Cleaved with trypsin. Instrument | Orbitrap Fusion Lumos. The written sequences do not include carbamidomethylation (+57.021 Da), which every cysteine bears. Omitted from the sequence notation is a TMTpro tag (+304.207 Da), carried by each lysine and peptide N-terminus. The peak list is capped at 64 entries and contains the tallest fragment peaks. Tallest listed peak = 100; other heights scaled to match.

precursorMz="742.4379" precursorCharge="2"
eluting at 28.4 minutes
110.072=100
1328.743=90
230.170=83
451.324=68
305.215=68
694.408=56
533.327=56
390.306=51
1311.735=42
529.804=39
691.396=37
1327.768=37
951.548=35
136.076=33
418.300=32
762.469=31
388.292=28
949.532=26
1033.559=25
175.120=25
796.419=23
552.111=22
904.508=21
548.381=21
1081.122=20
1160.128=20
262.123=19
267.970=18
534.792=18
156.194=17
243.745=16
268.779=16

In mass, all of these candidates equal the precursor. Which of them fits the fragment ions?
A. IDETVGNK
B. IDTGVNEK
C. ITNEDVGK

B; IDTGVNEK.

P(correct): 0.98
Ion assignments:
- y1, 451.324
- tag ion, 305.215
- y3, 694.408
- b2, 533.327
- a1, 390.306
- b4, 691.396
- y6, 951.548
- b1, 418.300
- b7, 1033.559
- b6, 904.508